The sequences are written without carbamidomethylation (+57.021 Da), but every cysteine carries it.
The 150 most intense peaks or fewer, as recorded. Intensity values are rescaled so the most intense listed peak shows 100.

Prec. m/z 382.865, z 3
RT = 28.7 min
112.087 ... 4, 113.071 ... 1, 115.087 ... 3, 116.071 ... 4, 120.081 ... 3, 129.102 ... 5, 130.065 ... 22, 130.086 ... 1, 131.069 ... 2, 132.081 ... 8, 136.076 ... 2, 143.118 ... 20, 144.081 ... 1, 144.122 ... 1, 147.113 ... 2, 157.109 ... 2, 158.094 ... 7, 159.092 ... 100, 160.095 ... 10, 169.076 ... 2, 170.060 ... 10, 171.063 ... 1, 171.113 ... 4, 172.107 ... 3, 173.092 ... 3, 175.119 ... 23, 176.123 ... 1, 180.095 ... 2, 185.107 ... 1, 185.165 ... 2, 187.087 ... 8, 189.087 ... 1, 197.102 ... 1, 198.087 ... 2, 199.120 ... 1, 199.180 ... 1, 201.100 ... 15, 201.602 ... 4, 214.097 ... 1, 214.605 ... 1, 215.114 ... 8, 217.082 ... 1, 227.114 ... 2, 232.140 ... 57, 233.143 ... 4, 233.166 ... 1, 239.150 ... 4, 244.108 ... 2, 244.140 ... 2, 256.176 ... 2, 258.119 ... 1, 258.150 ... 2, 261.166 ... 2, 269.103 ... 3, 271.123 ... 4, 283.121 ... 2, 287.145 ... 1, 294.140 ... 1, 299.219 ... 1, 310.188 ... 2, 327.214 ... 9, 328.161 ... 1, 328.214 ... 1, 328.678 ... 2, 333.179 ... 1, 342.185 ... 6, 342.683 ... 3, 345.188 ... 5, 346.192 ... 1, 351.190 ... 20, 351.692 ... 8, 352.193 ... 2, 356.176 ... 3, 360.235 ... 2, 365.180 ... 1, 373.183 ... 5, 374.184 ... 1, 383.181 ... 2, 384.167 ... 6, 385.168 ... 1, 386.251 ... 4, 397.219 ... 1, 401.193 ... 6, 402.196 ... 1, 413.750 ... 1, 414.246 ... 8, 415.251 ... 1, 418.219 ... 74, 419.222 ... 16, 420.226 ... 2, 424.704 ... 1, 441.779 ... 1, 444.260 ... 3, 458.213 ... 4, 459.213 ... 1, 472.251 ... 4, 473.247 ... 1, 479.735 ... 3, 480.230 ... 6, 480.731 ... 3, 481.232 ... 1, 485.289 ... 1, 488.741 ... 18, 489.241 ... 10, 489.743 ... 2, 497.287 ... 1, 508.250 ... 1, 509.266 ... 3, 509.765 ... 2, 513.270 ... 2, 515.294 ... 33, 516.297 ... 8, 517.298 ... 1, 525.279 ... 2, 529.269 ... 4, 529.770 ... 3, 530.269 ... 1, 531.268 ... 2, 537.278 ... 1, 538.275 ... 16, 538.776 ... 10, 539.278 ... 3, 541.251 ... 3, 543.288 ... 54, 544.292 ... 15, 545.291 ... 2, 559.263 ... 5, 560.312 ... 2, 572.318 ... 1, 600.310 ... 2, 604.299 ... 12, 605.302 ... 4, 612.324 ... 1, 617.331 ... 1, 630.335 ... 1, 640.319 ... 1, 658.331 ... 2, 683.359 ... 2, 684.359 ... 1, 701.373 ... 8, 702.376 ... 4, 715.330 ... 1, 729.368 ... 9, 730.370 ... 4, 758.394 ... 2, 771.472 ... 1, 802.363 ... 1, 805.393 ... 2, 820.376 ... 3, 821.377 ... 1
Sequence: AVRSEWWGR
Assignment confidence: near certain, 99%
Modified residues: none | Molecular formula: C52H75N17O13 | Theoretical neutral mass: 1145.5730 Da | Bonds covered: 8 of 8 | Residues whose order the peaks leave open: none
Peak assignments: 112.087 is R-NH3 immonium | 143.118 is a2 | 144.122 is a2 M+1 | 157.109 is y1-H2O | 158.094 is y1-NH3 | 159.092 is W immonium | 160.095 is W immonium M+1 | 171.113 is b2 | 175.119 is y1 | 176.123 is y1 M+1 | 189.087 is SE-CO internal | 201.100 is y3-NH3++ | 201.602 is y3-NH3++ M+1 | 215.114 is y2-NH3 | 217.082 is SE internal | 232.140 is y2 | 233.143 is y2 M+1 | 244.108 is WG internal | 244.140 is RS internal | 256.176 is VR internal | 294.140 is y4-NH3++ | 299.219 is a3 | 310.188 is b3-NH3 | 327.214 is b3 | 328.214 is b3 M+1 | 373.183 is RSE internal | 374.184 is RSE internal M+1 | 386.251 is a4 | 397.219 is b4-NH3 | 401.193 is y3-NH3 | 402.196 is y3-NH3 M+1 | 414.246 is b4 | 415.251 is b4 M+1 | 418.219 is y3 | 419.222 is y3 M+1 | 420.226 is y3 M+2 | 472.251 is VRSE internal | 479.735 is y7-H2O++ | 480.230 is y7-NH3++ | 480.731 is y7-NH3++ M+1 | 481.232 is y7-NH3++ M+2 | 488.741 is y7++ | 489.241 is y7++ M+1 | 489.743 is y7++ M+2 | 515.294 is a5 | 516.297 is a5 M+1 | 517.298 is a5 M+2 | 525.279 is b5-H2O | 529.269 is y8-H2O++ | 529.770 is y8-H2O++ M+1 | 530.269 is y8-H2O++ M+2 | 538.275 is y8++ | 538.776 is y8++ M+1 | 539.278 is y8++ M+2 | 543.288 is b5 | 544.292 is b5 M+1 | 545.291 is b5 M+2 | 559.263 is RSEW internal | 604.299 is y4 | 605.302 is y4 M+1 | 701.373 is a6 | 702.376 is a6 M+1 | 715.330 is y5-H2O | 729.368 is b6 | 730.370 is b6 M+1 | 802.363 is y6-H2O | 820.376 is y6 | 821.377 is y6 M+1

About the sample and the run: Sample conditions: run type: standard. The spectra were recorded with HCD fragmentation. Origin: chemical peptide synthesis.